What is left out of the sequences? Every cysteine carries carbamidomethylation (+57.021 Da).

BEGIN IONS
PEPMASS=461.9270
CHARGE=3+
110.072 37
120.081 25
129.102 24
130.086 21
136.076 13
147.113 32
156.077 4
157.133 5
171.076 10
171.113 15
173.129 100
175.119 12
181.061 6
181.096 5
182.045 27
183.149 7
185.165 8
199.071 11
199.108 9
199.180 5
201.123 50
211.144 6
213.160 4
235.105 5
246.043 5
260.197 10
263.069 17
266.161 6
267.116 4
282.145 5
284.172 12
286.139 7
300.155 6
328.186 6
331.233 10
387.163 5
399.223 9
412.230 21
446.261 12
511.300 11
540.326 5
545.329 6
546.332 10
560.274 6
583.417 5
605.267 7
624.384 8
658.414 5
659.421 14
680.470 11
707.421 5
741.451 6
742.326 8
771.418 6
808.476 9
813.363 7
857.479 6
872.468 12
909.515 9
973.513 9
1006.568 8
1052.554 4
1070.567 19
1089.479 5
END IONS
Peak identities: Imm-H (110.07), y1-H2O (129.10), y1-NH3 (130.09), y1 (147.11), int(PT-CO) (171.11), a2 (173.13), int(PT-H2O) (181.10), int(LP-CO) (183.15), int(LV-CO) (185.17), int(PT) (199.11), b2 (201.12), int(LP) (211.14), int(LV) (213.16), y2-H2O (266.16), int(PTT-H2O) (282.15), y2 (284.17), int(PTT) (300.16), y4 (412.23), y5 (511.30), int(PTTM(ox)L) (560.27), y6 (624.38), y7-CH4SO (707.42), y7 (771.42), y8 (872.47), y9-CH4SO (909.52), y9 (973.51), y10-CH4SO (1006.57), y10-H2O (1052.55), y10 (1070.57)
Best match: SLLPTTM(ox)LVGAHK, probability 99%
Molecular formula: C61H106N16O18S | Intensity explained: 60% | Bonds covered: 10 of 12

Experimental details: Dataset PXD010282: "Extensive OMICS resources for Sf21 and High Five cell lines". Organisms in this study: Spodoptera frugiperda and Trichoplusia ni. The sample: strain: Sf21; material: cells; extract: tryptic peptides, high pH reversed-phase prefractionated; method: MaxQuant Andromeda peak list, HCD FTMS. Digest: trypsin. The software merged each recognised isotope cluster into one peak at charge 1.